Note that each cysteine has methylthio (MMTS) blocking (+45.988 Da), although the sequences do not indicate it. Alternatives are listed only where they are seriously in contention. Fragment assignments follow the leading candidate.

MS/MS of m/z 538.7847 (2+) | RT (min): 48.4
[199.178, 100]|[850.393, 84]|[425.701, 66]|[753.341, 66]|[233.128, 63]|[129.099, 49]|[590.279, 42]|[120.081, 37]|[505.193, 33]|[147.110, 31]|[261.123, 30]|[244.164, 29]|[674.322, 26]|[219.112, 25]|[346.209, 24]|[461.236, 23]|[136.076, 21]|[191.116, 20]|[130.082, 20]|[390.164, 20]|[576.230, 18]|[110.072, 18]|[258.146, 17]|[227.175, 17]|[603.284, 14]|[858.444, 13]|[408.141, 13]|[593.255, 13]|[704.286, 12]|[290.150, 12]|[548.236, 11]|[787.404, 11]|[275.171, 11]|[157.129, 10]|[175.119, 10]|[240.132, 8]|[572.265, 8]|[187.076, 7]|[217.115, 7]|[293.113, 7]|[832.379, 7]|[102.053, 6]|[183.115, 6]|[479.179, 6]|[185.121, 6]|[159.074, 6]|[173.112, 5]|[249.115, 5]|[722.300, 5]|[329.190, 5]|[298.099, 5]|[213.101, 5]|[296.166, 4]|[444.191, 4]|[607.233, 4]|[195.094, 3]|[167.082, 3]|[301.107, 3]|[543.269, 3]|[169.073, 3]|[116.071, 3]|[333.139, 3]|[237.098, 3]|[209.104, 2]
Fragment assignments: y1+ (147.11); y2+ (275.17); y3+ (346.21); y4+ (461.24); y5+ (590.28); y6+ (753.34); y7+ (850.39); y7++ (425.70); b2+ (227.18); y2-NH3+ (258.15); y5-H2O+ (572.27); y7-H2O+ (832.38); a2+ (199.18); PY-CO internal (233.13); PY internal (261.12); YE internal (293.11); PYE internal (390.16); YED internal (408.14); YEDA internal (479.18); PYED internal (505.19); PYEDA internal (576.23); PYEDAQ internal (704.29); imm(Y) (136.08)
Proposed peptide: IIPYEDAQK
ID confidence: firm, 99%
Chemical formula: C49H77N11O16
Precursor error: -0.1 ppm
Explained intensity: 62%
Bonds covered: 7 of 8
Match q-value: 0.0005
Observed mass: 1075.555 Da

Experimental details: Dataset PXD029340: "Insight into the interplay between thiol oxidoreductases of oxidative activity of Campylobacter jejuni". organism=Campylobacter jejuni subsp. jejuni 81116. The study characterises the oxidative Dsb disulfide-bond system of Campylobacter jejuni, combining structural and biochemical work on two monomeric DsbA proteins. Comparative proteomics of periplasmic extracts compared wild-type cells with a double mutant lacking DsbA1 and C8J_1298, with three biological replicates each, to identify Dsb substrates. Conditions of this sample: strain: 81116; genome: CP000814; material: cells; extract: periplasmic proteins (osmotic shock, TCA precipitation); medium: BHI with 5% fetal bovine serum; time: 16-18 h; setting: microaerobic, 37 °C. The proteins were cleaved with trypsin. Recorded on Q Exactive.